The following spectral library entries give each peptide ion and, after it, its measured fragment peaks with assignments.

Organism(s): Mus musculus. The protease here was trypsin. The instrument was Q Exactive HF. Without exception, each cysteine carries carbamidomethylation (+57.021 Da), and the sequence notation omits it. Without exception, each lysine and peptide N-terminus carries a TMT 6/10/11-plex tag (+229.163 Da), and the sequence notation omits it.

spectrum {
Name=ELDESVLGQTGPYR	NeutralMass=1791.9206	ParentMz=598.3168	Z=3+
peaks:
101.072: 178 = imm. Q, 102.056: 137 = imm. E, 110.072: 120, 125.071: 101, 136.076: 419 = imm. Y, 155.082: 227 = int GP, 158.093: 81 = y1-17, 159.077: 77 = int TG
159.092: 84, 175.119: 348 = y1, 181.061: 72, 185.092: 83, 186.087: 90 = int GQ, 213.088: 97, 223.108: 139, 230.171: 627 = whole tag
233.129: 129 = int PY-28, 242.114: 82, 256.145: 142, 261.124: 81 = int PY, 284.140: 109, 321.157: 69 = y2-17, 331.218: 94 = a1, 345.198: 105
356.546: 123, 359.213: 332 = b1, 376.276: 398, 408.274: 201, 411.905: 82, 418.210: 210 = y3-17, 435.235: 109 = y3, 444.303: 67 = a2
447.314: 308, 472.298: 232 = b2, 475.230: 202 = y4-17, 476.804: 107, 492.257: 323 = y4, 534.315: 929, 575.304: 72, 576.279: 83 = y5-17
587.325: 855 = b3, 591.368: 252, 593.306: 266 = y5, 612.363: 73, 617.353: 140, 626.359: 120, 683.406: 73, 688.361: 144
688.433: 124, 716.368: 663 = b4, 721.363: 121 = y6, 746.930: 105, 761.363: 114 = y7-17, 770.467: 68, 775.405: 325 = a5, 778.386: 692 = y7
785.389: 700 = b5-18, 803.400: 999 = b5, 874.472: 168 = a6, 884.455: 121 = b6-18, 891.470: 317 = y8, 902.468: 189 = b6, 910.499: 64, 1067.625: 64
}
Chance of being right: 0.99

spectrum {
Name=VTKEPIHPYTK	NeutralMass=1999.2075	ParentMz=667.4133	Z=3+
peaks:
110.072: 520 = imm. H, 136.076: 54 = imm. Y, 156.123: 21, 158.136: 29, 173.150: 46, 176.160: 64, 186.153: 43, 188.160: 52
230.171: 943 = whole tag, 233.129: 131 = int PY-28, 235.119: 70 = int HP, 248.182: 23, 261.124: 61 = int PY, 301.244: 130 = a1, 329.238: 161 = b1, 369.224: 22 = y4^2
376.277: 294 = y1, 380.172: 80, 380.279: 22, 394.277: 61 = b3^2, 428.749: 95 = y5-18^2, 430.288: 53 = b2, 444.801: 187, 447.314: 51
458.798: 335 = b4^2, 473.330: 102, 477.324: 462 = y2, 507.325: 341 = b5^2, 549.870: 397, 563.867: 277 = b6^2, 588.357: 50 = int TKE, 618.399: 193
632.392: 120 = b7^2, 640.388: 335 = y3, 687.426: 21, 719.430: 50 = y4-18, 737.441: 999 = y4, 759.461: 83, 759.550: 51 = a3, 762.469: 64
770.500: 49, 787.550: 104 = b3, 856.499: 83, 874.499: 48 = y5, 888.593: 112 = a4, 916.589: 199 = b4, 922.053: 42, 923.559: 64
935.556: 21, 941.606: 34, 942.607: 40, 944.611: 38, 969.601: 43, 971.615: 22, 1013.642: 105 = b5, 1078.659: 22
1081.672: 40, 1084.635: 53 = y7, 1085.641: 59 = y7 M+1, 1098.734: 145 = a6, 1106.659: 40, 1126.725: 99 = b6, 1235.789: 45 = a7, 1263.779: 40 = b7
}
Chance of being right: 0.99

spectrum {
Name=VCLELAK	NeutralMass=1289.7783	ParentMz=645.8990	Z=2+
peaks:
110.072: 90, 120.081: 49, 124.087: 34, 133.043: 36 = imm. C(cam), 136.076: 14, 155.118: 15, 173.150: 60, 175.119: 14
176.160: 62, 186.153: 50, 188.160: 73, 214.324: 17, 214.335: 12, 229.167: 14, 230.171: 999 = whole tag, 243.134: 13 = int LE
246.128: 76 = int CL-28, 257.171: 16, 274.123: 48 = int CL, 301.244: 227 = a1, 313.245: 18, 315.259: 13, 315.740: 16, 329.239: 222 = b1
330.270: 11, 343.255: 61, 372.281: 13, 376.276: 344 = y1, 398.261: 20, 403.165: 93 = int CLE, 414.292: 42, 442.246: 12
444.265: 14, 447.313: 149 = y2, 461.276: 87 = a2, 470.758: 16, 485.330: 14, 489.270: 203 = b2, 513.337: 37, 560.399: 155 = y3
574.357: 93 = a3, 584.373: 32, 600.356: 66, 602.354: 113 = b3, 657.377: 31, 689.443: 70 = y4, 703.402: 89 = a4, 730.427: 15
731.396: 335 = b4, 740.416: 34, 758.428: 63, 802.524: 69 = y5, 816.487: 38 = a5, 844.484: 141 = b5, 857.495: 32, 871.540: 11
915.518: 81 = b6, 933.534: 13, 962.556: 90 = y6, 1061.629: 31, 1115.647: 11, 1132.666: 64, 1133.664: 137, 1135.673: 99
}
Chance of being right: 0.99

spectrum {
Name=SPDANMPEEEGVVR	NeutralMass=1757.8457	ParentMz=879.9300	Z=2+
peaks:
110.072: 54, 112.087: 37 = imm. R-17, 116.071: 42, 142.098: 35, 155.082: 37, 158.093: 78 = y1-17, 171.076: 35, 173.150: 94
175.119: 403 = y1, 175.157: 40, 176.160: 112, 186.153: 72, 188.160: 108, 199.108: 34 = int PE-28, 213.088: 67 = int PD, 227.103: 102 = int PE
229.167: 48, 230.171: 999 = whole tag, 257.161: 71 = y2-17, 272.172: 93, 284.124: 51 = int PDA, 287.192: 51, 289.208: 293 = a1, 315.259: 45
317.203: 360 = b1, 329.239: 35, 343.254: 40, 356.145: 120 = int PEE, 376.277: 82, 398.168: 82 = int PDAN, 426.233: 31, 430.278: 248 = y4
453.210: 50, 457.298: 60, 485.189: 67 = int PEEE, 488.284: 41, 529.214: 38, 529.283: 322 = b3, 536.276: 51, 542.211: 55 = int PEEEG
559.320: 143 = y5, 600.320: 68 = b4, 613.284: 52, 641.279: 45 = int PEEEGV, 686.368: 59 = a5, 688.364: 122 = y6, 702.363: 33, 714.363: 267 = b5
815.495: 70, 817.409: 106 = y7, 845.404: 211 = b6, 897.433: 35 = y8-17, 908.449: 35, 914.460: 234 = y8, 1045.499: 69 = y9, 1071.502: 32 = b8
1159.547: 49 = y10, 1230.580: 282 = y11, 1442.660: 131 = y13, 1529.701: 42, 1584.717: 36, 1600.736: 52, 1601.734: 116, 1604.748: 77
}
Chance of being right: 0.99

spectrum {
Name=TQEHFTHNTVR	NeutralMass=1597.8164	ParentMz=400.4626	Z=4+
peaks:
102.056: 63 = imm. E, 110.072: 999 = imm. H, 111.056: 61, 115.087: 18, 116.071: 28, 120.081: 139 = imm. F, 158.093: 50 = y1-17, 167.093: 24
170.121: 36, 173.129: 46 = int TV-28, 173.150: 22, 175.119: 190 = y1, 176.107: 22, 176.160: 19, 201.124: 22 = int TV, 211.119: 29 = int TH-28
213.627: 20, 216.099: 19 = int NT, 221.103: 36 = int TH-18, 228.116: 17, 230.171: 110 = whole tag, 239.114: 23 = int TH, 248.126: 30, 249.098: 31
252.109: 19 = int HN, 257.141: 37 = int HF-28, 257.161: 32 = y2-17, 274.188: 81 = y2, 285.135: 33 = int HF, 287.192: 30, 300.167: 19, 303.224: 37 = a1
305.159: 33 = y5-17^2, 313.207: 30, 313.673: 30 = y5^2, 324.146: 20, 331.219: 108 = b1, 331.676: 25, 340.191: 20, 348.245: 92
349.195: 110, 361.525: 27, 363.193: 133 = b4^2, 367.230: 22, 375.235: 87 = y3, 376.277: 22, 415.252: 17, 431.283: 22 = a2
441.267: 20 = b2-18, 459.277: 107 = b2, 471.270: 22 = y4-18, 472.251: 58 = y4-17, 478.246: 19 = b6-18^2, 489.279: 123 = y4, 543.299: 22, 560.326: 104 = a3
571.295: 24 = b3-17, 588.320: 209 = b3, 609.314: 19 = y5-17, 626.337: 36 = y5, 697.384: 22 = a4, 725.379: 61 = b4, 727.385: 33 = y6, 874.455: 25 = y7
}
Chance of being right: 0.99

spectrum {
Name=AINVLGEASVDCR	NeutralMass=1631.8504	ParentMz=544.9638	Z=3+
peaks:
102.056: 235 = imm. E, 104.053: 121, 110.072: 281, 112.087: 71 = imm. R-17, 115.087: 69, 116.071: 63, 120.081: 146, 136.076: 143
141.066: 120, 143.118: 256, 158.093: 145 = y1-17, 159.077: 88, 159.113: 104, 169.061: 69, 173.093: 67, 175.119: 477 = y1
183.113: 63, 183.149: 121, 184.097: 115, 187.072: 129, 187.108: 179, 201.124: 126, 226.083: 66, 229.130: 153
230.171: 813 = whole tag, 247.130: 113, 273.213: 73 = a1, 286.122: 112, 289.163: 72, 300.193: 104, 301.208: 169 = b1, 315.260: 115
318.124: 86 = y2-17, 335.150: 655 = y2, 342.215: 116, 343.255: 163, 376.276: 681, 414.292: 184 = b2, 447.314: 737, 450.178: 67 = y3
456.228: 130, 475.347: 61, 489.362: 122, 500.341: 92 = a3, 502.284: 100, 518.351: 456, 528.336: 999 = b3, 548.362: 127
587.271: 62, 599.410: 242 = a4, 600.340: 81, 601.344: 104, 626.403: 61, 627.404: 520 = b4, 636.279: 134 = y5, 670.305: 149
688.318: 74, 707.317: 126 = y6, 730.397: 64, 740.491: 70 = b5, 741.343: 63, 797.511: 90 = b6, 845.423: 402, 893.381: 181 = y8
}
Chance of being right: 0.90